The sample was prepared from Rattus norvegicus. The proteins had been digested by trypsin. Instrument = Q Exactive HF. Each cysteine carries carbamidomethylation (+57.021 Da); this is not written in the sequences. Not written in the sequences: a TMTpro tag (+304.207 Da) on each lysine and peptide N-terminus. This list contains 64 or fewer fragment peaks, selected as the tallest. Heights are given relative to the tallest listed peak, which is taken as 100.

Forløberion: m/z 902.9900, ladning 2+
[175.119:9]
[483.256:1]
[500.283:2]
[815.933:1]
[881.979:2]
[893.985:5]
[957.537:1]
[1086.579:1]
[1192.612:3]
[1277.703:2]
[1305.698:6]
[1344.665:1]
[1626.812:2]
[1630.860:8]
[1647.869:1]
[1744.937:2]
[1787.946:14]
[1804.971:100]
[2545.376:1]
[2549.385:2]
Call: REEESSGLLPIDR
Probability: 99%
Competing matches: none in contention
Modifications: only the fixed ones | Share of listed intensity explained: 85% | Backbone bonds with an ion: 6 of 12 | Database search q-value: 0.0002 | Precursor neutral mass: 1803.965 Da
Annotated peaks:
175.119 y_1
500.283 y_4
957.537 y_9
1086.579 y_10
1344.665 y_12
1192.612 b_8
1305.698 b_9
1630.860 b_12
815.933 b_12^2+
483.256 y_4-17
1277.703 a_9
893.985 parent-18^2+
1804.971 parent